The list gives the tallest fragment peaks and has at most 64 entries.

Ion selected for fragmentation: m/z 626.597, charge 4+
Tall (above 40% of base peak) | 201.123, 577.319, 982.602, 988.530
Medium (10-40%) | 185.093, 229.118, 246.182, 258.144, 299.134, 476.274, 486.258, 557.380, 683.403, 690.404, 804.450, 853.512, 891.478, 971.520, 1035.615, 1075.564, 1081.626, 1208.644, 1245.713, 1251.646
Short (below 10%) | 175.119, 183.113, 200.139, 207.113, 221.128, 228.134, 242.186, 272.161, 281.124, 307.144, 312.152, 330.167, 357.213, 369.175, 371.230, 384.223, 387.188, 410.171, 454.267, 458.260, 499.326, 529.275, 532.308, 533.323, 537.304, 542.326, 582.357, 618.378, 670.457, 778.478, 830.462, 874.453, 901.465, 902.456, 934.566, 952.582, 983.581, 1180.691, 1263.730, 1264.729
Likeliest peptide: VETGVLKPGTVVTFSPSNITTEVK
Confidence: 0.99
Modifications: none
Monoisotopic mass: 2502.3581 Da
Intensity explained: 64%
Measured neutral mass: 2502.359 Da
Fragment matches: [(988.530, "y9"), (577.319, "y5"), (201.123, "a2"), (229.118, "b2"), (891.478, "y8"), (804.450, "y7"), (690.404, "y6"), (246.182, "y2"), (486.258, "b5"), (185.093, "int. SP"), (476.274, "y4"), (1081.626, "b11"), (258.144, "int. TGV"), (1075.564, "y10"), (299.134, "int. PSN"), (242.186, "int. LK"), (454.267, "int. PGTVV"), (369.175, "b4-H2O"), (357.213, "y3-H2O"), (228.134, "int. NI"), (1264.729, "b13-NH3"), (281.124, "int. PSN-H2O"), (387.188, "b4"), (1263.730, "b13-H2O"), (532.308, "b11-H2O²⁺"), (330.167, "b3"), (200.139, "int. NI-CO"), (312.152, "b3-H2O"), (384.223, "int. KPGT"), (371.230, "int. TGVL"), (458.260, "y4-H2O"), (874.453, "y8-NH3"), (1180.691, "b12"), (529.275, "y10-H2O²⁺")]

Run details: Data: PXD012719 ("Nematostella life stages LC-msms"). This sample is of Nematostella vectensis origin. The protein sample was treated with trypsin for digestion. Recorded on Q Exactive. Fragments with a clear isotope pattern were recalculated as singly charged ions.